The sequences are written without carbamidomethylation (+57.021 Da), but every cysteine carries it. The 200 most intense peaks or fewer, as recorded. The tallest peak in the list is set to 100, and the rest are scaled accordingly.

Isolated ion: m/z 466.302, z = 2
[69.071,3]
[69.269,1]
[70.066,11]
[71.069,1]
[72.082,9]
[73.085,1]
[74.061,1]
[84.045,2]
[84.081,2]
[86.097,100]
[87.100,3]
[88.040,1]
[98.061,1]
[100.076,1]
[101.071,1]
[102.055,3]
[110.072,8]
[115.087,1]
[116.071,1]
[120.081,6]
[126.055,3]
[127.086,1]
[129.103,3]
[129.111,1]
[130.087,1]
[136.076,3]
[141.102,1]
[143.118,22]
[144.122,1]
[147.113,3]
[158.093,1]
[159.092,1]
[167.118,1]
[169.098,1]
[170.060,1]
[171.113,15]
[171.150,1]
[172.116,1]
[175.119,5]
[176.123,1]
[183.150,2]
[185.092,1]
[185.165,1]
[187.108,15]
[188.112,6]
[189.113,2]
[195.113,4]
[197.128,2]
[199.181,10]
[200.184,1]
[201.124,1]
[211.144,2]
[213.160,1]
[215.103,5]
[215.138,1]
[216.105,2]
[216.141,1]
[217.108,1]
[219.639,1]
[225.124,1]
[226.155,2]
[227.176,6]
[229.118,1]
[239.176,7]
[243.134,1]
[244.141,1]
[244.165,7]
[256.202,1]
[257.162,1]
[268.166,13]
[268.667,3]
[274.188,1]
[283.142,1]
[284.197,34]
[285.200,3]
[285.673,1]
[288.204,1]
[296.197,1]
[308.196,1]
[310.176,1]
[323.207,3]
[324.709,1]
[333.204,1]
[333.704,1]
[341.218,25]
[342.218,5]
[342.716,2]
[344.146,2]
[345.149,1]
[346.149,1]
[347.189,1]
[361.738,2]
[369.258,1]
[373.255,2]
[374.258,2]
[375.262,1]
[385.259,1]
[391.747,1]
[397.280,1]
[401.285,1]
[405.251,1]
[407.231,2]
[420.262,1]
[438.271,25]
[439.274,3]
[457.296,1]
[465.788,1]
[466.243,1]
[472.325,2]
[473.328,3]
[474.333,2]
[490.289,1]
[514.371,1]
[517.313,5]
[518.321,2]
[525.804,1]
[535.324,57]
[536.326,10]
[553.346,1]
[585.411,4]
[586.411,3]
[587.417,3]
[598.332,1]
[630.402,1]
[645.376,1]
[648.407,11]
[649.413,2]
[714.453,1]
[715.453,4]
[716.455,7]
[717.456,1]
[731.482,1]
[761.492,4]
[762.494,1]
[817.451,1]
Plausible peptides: {"GLILPPPPK": "almost certain, 99%"}
Molecular formula: C46H78N10O10; Backbone bonds with an ion: 7 of 8; Residues whose order the peaks leave open: G1-L2
Fragment ions:
70.066,Imm-P
71.069,Imm-P 13C
84.081,Imm-K-NH3
86.097,Imm-L/I
87.100,Imm-L/I 13C
129.103,y1-H2O
130.087,y1-NH3
143.118,a2
144.122,a2 13C
147.113,y1
167.118,internal-PP-CO
171.113,b2
172.116,b2 13C
183.150,internal-LP-CO
195.113,internal-PP
199.181,internal-LI-CO
200.184,internal-LI-CO 13C
211.144,internal-LP
219.639,y4++
226.155,y2-H2O
227.176,internal-LI
244.165,y2
256.202,a3
268.166,y5++
268.667,y5++ 13C
284.197,b3
285.200,b3 13C
308.196,internal-LPP
323.207,y3-H2O
324.709,y6++
341.218,y3
397.280,b4
405.251,internal-LPPP
420.262,y4-H2O
438.271,y4
439.274,y4 13C
457.296,p-H2O++
535.324,y5
536.326,y5 13C
648.407,y6
649.413,y6 13C
761.492,y7
762.494,y7 13C

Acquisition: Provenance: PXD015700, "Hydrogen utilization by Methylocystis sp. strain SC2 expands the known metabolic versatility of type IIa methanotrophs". Source species: Methylocystis hydrogenophila. Experimental condition: strain: SC2; material: cells. Protease for the digest: trypsin. Spectra from Q Exactive.